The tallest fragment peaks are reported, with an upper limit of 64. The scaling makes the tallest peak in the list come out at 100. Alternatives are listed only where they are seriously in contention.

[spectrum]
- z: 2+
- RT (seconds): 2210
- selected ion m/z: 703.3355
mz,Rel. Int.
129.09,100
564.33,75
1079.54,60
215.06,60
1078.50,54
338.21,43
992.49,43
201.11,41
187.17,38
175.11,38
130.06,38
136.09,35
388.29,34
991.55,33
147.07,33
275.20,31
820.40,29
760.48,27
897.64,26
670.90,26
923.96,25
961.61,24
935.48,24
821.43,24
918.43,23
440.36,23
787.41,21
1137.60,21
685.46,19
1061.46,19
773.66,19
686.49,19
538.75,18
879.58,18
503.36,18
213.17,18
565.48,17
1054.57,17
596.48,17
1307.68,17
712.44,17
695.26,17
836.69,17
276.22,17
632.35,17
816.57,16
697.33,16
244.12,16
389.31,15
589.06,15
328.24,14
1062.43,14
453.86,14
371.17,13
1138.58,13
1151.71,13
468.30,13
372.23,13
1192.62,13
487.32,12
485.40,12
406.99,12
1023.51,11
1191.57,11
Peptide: VDLSGNGMEDIGAK - secure
Modified residues: none
Calculated mass: 1404.6555 Da
Precursor error: +0.7 ppm
Matched intensity: 36%
Backbone bonds with an ion: 9 of 13
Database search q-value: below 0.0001
Organism: Mus musculus
Observed mass: 1404.656 Da
Order not fixed by the main ion series: V1-D2, G5-N6, G7-M8, G12-A13
Fragment matches: y1-H2O (129.09); y1 (147.07); a2 (187.17); y2-NH3 (201.11); b2 (215.06); y3 (275.20); b3 (328.24); y4-NH3 (371.17); y4 (388.29); y5 (503.36); y12(2+) (596.48); y6 (632.35); y8 (820.40); y10 (991.55); y11-NH3 (1061.46); y11-NH3 13C (1062.43); y11 (1078.50); y12 (1191.57)

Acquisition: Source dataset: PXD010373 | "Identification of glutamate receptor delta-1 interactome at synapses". Sample origin: Mus musculus. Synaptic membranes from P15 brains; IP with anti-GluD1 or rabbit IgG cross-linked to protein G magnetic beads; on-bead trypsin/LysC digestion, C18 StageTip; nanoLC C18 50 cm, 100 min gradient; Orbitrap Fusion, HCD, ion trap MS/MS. Sample details: strain: Swiss; material: brain synaptic membrane fraction; time: postnatal day 15; extract: immunoprecipitation, on-bead tryptic digest. The digest was prepared with trypsin. How were the spectra acquired? On Orbitrap Fusion Lumos, using HCD. Fragment m/z values are accurate only to about 0.5.